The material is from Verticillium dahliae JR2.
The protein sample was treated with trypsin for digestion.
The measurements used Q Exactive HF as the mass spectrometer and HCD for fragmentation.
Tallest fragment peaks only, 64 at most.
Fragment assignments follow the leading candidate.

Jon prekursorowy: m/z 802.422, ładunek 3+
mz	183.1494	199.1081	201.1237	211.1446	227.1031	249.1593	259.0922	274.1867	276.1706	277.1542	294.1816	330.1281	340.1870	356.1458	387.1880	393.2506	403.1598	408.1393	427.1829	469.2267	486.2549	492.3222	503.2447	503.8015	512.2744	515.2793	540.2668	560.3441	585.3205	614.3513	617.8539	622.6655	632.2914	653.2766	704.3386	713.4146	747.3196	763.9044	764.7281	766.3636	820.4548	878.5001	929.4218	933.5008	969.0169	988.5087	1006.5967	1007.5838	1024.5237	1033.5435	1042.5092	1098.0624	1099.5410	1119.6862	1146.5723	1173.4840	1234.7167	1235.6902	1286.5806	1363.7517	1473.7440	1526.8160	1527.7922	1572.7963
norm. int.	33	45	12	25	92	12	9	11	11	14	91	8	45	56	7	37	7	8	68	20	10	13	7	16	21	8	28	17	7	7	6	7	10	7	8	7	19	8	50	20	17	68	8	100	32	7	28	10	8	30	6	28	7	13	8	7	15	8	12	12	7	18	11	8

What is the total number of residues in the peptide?
Residues: 21.

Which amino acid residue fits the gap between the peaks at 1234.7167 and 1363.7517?
A difference of 129.0350 is observed; it matches glutamate (E), residue mass 129.0426.

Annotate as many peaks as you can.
{"y2": 294.1816, "y3": 393.2506, "y4": 492.3222, "y8": 878.5001, "y9": 1006.5967, "y9(2+)": 503.8015, "y10": 1119.6862, "y10(2+)": 560.3441, "y11": 1234.7167, "y11(2+)": 617.8539, "y12": 1363.7517, "y13": 1526.8160, "y13(2+)": 763.9044, "y14(2+)": 820.4548, "y16(2+)": 933.5008, "y17(2+)": 969.0169, "y18(2+)": 1033.5435, "y19(2+)": 1098.0624, "y20(3+)": 764.7281, "b2": 211.1446, "b3": 340.1870, "b4": 469.2267, "b5": 540.2668, "b7": 766.3636, "b9": 1042.5092, "b11": 1286.5806, "y2-H2O": 276.1706, "y2-NH3": 277.1542, "a2": 183.1494, "a5": 512.2744, "int PE-CO": 199.1081, "int PE": 227.1031, "int EE": 259.0922, "int EEA": 330.1281, "int PEE": 356.1458, "int GSEL": 387.1880, "int YED": 408.1393, "int PEEA": 427.1829, "int EDLK": 486.2549, "int PELYE": 632.2914, "int PEEAPE": 653.2766, "int PELYED": 747.3196}

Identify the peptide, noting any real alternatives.
LPEEAPELYEDLKGSELVVFK
Confidence: 99%